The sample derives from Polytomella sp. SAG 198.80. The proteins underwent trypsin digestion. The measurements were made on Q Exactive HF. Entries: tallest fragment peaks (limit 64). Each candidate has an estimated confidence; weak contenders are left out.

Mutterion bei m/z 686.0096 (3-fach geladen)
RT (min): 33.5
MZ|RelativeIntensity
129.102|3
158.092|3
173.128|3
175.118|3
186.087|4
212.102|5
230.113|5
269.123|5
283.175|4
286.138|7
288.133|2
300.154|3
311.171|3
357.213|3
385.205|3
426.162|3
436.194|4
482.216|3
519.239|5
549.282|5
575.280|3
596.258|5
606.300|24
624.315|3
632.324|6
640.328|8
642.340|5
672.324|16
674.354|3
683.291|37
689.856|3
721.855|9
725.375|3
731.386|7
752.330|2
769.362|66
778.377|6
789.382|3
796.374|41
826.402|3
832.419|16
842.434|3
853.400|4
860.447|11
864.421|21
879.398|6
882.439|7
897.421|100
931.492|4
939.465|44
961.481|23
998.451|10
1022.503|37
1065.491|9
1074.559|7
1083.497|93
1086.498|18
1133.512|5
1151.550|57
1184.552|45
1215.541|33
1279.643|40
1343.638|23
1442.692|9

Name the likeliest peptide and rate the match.
GATVGDIVKEM(ox)GIYGLC(cam)TR
Confidence: very strong

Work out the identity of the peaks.
y1-NH3 (158.092) | y1 (175.118) | b3-H2O (212.102) | b3 (230.113) | GDI internal (286.138) | b4-H2O (311.171) | VKE internal (357.213) | VGDI internal (385.205) | y3 (436.194) | y4 (549.282) | y5 (606.300) | y11^2 (672.324) | y12-CH4SO^2 (689.856) | y12^2 (721.855) | y6-NH3 (752.330) | y6 (769.362) | y15-CH4SO^2 (832.419) | y15^2 (864.421) | y7 (882.439) | y8 (939.465) | y9-CH4SO (1022.503) | y9 (1086.498) | y10-CH4SO (1151.550) | y10 (1215.541) | y11-CH4SO (1279.643) | y11 (1343.638) | y12 (1442.692)

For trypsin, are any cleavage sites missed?
Missed cleavages: 1; C-terminal to K9.